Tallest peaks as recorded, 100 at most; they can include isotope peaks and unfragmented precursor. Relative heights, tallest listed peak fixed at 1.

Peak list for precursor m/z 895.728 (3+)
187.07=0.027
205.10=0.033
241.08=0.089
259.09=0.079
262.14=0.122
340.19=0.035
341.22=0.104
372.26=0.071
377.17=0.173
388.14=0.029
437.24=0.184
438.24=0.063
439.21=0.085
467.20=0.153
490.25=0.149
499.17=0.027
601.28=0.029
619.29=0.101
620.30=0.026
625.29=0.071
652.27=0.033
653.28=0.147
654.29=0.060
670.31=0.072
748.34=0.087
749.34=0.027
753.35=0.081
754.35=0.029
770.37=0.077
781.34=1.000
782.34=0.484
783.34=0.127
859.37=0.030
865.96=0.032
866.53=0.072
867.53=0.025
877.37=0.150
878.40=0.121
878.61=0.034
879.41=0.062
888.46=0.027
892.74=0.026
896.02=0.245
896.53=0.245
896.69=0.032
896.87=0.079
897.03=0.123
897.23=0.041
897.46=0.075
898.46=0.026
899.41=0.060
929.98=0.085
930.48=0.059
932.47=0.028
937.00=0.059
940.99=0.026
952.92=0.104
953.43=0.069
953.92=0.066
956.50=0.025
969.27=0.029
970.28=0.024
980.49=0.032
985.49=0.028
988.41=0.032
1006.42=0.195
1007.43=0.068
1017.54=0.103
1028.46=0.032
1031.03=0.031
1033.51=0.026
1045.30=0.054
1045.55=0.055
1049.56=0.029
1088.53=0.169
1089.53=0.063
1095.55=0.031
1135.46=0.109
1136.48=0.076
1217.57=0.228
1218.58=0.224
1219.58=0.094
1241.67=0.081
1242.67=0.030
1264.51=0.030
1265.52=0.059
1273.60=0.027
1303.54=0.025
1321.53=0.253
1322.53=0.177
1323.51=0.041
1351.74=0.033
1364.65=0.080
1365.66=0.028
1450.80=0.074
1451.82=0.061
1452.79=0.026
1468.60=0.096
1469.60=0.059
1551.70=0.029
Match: [Gln->pyro-Glu]-QAFHWQPPLEFGEEEEEEIDDK [0.99]
Modifications: cyclisation to pyroglutamate on the N-terminus
Chemical formula: C121H165N27O43
Calculated monoisotopic mass: 2684.1555 Da
Explained intensity: 66%
Protein: NK-tumor recognition protein (NKTR, P30414)
Protein positions: 1012-1033
Species: Homo sapiens
Labelled peaks:
781.34	b6
782.34	b6 13C
1321.53	y11
1217.57	b10
1218.58	b10 13C
1006.42	y8
437.24	int PPLE
1322.53	y11 13C
377.17	y3
1088.53	b9
467.20	b4
877.37	y7
490.25	y4
653.28	b5
783.34	b6 13C2
262.14	y2
878.40	b7
1135.46	y9
952.92	y16²⁺
619.29	y5
1468.60	y12
1219.58	b10 13C2
241.08	int EE-H2O
748.34	y6
439.21	a4
753.35	a6
1364.65	b11
259.09	int EE
625.29	a5
1007.43	y8 13C
438.24	int PPLE 13C
879.41	b7 13C
654.29	b5 13C
1469.60	y12 13C
340.19	int PLE
205.10	int FG
988.41	y8-H2O
1264.51	y10
859.37	y7-H2O
601.28	y5-H2O
388.14	int EEE
754.35	a6 13C
1365.66	b11 13C
749.34	y6 13C
187.07	int GE
620.30	y5 13C

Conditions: The sample derives from Homo sapiens. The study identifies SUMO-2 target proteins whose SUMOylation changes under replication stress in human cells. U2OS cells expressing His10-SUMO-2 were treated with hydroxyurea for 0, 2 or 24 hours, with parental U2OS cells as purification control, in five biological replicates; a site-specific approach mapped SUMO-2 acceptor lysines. Sample conditions: strain: U2OS; treatment: hydroxyurea; time: 24 h; extract: His10-SUMO-2 conjugate purification (denaturing). Digestion: trypsin. Fragmentation technique: HCD.